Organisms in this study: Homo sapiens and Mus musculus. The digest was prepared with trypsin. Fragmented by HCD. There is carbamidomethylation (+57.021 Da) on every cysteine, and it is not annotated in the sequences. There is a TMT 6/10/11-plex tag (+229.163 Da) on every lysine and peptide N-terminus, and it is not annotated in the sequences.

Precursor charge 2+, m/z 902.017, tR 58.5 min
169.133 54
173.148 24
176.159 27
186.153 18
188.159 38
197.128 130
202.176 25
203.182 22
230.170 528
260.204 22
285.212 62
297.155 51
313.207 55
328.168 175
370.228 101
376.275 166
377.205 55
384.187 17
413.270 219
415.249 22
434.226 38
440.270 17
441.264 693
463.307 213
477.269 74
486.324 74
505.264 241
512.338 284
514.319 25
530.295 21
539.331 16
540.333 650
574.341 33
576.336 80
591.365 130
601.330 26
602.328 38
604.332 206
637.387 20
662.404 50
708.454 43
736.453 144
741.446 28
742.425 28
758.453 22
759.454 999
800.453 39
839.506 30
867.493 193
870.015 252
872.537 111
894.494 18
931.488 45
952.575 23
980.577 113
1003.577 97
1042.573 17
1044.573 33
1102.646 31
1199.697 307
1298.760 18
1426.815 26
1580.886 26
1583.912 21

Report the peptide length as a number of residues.
13 residues long.

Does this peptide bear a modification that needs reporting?
Yes. On the peptide: oxidation on M1.

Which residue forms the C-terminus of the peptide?
Lysine (K)

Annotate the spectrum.
y1+ +K = 376.275; y2+ +S = 463.307; y3+ +Q = 591.365; y4+ +A = 662.404; y5+ +P = 759.454; y6+ +I = 872.537; y7+ +M = 1003.577; y8+ +V = 1102.646; y9+ +P = 1199.697; y10+ +V = 1298.760; y12+ +GA = 1426.815; b1+ +M[Oxidation] = 377.205; b2+ +G = 434.226; b3+ +A = 505.264; b4+ +V = 604.332; b6+ +PV = 800.453; b7+ +M = 931.488; b8+ +I = 1044.573; y3-NH3+ = 574.341; y5-H2O+ = 741.446; y5-NH3+ = 742.425; b2-CH4SO+ = 370.228; b3-CH4SO+ = 441.264; b4-CH4SO+ = 540.333; b5-CH4SO+ = 637.387; b6-CH4SO+ = 736.453; b7-CH4SO+ = 867.493; b8-CH4SO+ = 980.577; a3+ = 477.269; a4+ = 576.336; prec-CH4SO++ = 870.015; internal-VP-CO = 169.133; internal-VP = 197.128; internal-PAQ = 297.155; internal-PVM = 328.168; internal-PAQS = 384.187; cleaved tag = 230.170

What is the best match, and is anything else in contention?
- M[Oxidation]GAVPVMIPAQSK (near certain, 99%)

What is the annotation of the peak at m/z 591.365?
The ion at m/z 591.365 is y3+, corresponding to the last 3 residues (QSK), charge 1+.

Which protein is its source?
Coxsackievirus and adenovirus receptor homolog (Cxadr, P97792, Mus musculus), residues 348 to 360.

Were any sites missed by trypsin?
None.

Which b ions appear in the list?
b1, b2, b3, b4, b6, b7 and b8.